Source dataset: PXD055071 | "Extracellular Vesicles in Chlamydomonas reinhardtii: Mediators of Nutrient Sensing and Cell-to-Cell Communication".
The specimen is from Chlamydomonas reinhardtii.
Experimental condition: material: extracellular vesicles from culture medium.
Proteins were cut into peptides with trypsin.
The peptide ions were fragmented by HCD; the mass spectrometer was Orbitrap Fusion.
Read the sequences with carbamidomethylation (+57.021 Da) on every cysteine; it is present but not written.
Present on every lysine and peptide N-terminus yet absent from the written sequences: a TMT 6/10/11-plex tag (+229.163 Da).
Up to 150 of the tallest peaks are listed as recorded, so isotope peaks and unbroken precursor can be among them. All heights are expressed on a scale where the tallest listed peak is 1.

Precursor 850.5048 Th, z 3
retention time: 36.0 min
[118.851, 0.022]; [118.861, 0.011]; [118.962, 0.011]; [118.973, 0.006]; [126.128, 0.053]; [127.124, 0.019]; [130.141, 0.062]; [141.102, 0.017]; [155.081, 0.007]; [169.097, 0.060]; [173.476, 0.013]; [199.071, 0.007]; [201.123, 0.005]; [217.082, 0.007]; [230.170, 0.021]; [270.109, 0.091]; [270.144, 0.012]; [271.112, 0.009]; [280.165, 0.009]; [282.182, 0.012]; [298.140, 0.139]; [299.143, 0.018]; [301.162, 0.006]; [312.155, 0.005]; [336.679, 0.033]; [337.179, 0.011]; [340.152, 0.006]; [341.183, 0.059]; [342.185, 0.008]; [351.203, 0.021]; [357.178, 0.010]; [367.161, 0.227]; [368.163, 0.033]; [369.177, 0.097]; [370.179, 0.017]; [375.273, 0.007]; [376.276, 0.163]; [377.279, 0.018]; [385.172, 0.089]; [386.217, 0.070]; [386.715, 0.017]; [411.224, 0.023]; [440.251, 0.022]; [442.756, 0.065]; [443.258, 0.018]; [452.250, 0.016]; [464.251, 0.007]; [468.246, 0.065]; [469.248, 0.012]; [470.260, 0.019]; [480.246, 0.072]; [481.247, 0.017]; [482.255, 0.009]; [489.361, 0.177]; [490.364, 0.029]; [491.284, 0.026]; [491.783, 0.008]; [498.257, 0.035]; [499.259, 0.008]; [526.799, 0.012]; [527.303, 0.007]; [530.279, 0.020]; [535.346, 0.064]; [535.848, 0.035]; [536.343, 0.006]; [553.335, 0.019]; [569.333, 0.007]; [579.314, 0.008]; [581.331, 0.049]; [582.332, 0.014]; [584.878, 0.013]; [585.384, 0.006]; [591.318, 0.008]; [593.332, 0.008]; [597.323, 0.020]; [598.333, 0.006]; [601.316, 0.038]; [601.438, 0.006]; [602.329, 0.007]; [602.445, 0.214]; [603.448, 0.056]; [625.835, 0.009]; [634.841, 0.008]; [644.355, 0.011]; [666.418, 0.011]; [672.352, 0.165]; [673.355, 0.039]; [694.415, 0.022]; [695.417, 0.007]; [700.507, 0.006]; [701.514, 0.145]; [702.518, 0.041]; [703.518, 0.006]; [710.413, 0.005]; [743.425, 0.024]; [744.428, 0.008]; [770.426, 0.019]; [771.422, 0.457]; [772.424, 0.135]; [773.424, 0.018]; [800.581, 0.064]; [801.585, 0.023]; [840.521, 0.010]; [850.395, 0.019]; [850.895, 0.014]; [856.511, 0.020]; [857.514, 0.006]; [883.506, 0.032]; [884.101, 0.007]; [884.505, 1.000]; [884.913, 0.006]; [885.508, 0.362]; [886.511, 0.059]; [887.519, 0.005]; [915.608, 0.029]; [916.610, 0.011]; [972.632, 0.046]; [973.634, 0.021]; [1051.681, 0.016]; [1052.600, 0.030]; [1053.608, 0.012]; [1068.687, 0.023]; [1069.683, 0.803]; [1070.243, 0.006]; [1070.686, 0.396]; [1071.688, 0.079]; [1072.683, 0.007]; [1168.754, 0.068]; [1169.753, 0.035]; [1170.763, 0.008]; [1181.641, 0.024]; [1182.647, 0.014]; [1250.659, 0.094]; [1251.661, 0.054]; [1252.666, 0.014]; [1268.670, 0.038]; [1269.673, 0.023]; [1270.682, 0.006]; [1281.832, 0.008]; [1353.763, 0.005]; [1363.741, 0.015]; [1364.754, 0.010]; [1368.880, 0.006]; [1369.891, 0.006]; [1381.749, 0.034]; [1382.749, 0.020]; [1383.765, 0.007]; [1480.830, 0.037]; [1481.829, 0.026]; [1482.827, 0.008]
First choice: DGQAAVLPAESLVPGDVVLLK
Match confidence: 0.99
Close rivals: n/a
Mods: only the fixed ones | Monoisotopic mass: 2548.4882 Da | Neutral mass: 2548.493 Da | Residues whose order the peaks leave open: D1-Q3, P8-A9
Peak assignments: 376.28: y1, 489.36: y2, 602.45: y3, 701.51: y4, 800.58: y5, 915.61: y6, 972.63: y7, 1069.68: y8, 535.35: y8++, 1168.75: y9, 584.88: y9++, 1281.83: y10, 1368.88: y11, 530.28: b3, 601.32: b4, 672.35: b5, 771.42: b6, 884.51: b7, 1052.60: b9, 1181.64: b10, 1268.67: b11, 1381.75: b12, 1480.83: b13, 1051.68: y8-H2O, 1250.66: b11-H2O, 1363.74: b12-H2O, 644.36: a5, 743.43: a6, 856.51: a7, 1353.76: a12, 141.10: internal-PA-CO, 155.08: internal-PG, 169.10: internal-PA, 199.07: internal-ES-H2O, 201.12: internal-SL, 217.08: internal-ES, 270.11: internal-PGD, 282.18: internal-LPA, 298.14: internal-PAE, 369.18: internal-VPGD, 385.17: internal-PAES, 411.22: internal-LPAE, 468.25: internal-PGDVV, 498.26: internal-PAESL, 581.33: internal-PGDVVL, 597.32: internal-PAESLV, 230.17: intact tag, 126.13: tag reporter, 127.12: tag reporter, 130.14: tag reporter, 271.11: internal-PGD iso1, 299.14: internal-PAE iso1, 370.18: internal-VPGD iso1, 377.28: y1 iso1, 469.25: internal-PGDVV iso1, 490.36: y2 iso1, 499.26: internal-PAESL iso1, 535.85: y8++ iso1, 582.33: internal-PGDVVL iso1, 585.38: y9++ iso1, 603.45: y3 iso1, 673.36: b5 iso1, 702.52: y4 iso1, 703.52: y4 iso2, 744.43: a6 iso1, 772.42: b6 iso1, 773.42: b6 iso2, 801.59: y5 iso1, 857.51: a7 iso1, 885.51: b7 iso1, 886.51: b7 iso2, 887.52: b7 iso3, 916.61: y6 iso1, 973.63: y7 iso1, 1053.61: b9 iso1, 1070.69: y8 iso1, 1071.69: y8 iso2, 1072.68: y8 iso3, 1169.75: y9 iso1, 1170.76: y9 iso2, 1182.65: b10 iso1, 1251.66: b11-H2O iso1, 1252.67: b11-H2O iso2, 1269.67: b11 iso1, 1270.68: b11 iso2, 1364.75: b12-H2O iso1, 1369.89: y11 iso1, 1382.75: b12 iso1, 1481.83: b13 iso1, 1482.83: b13 iso2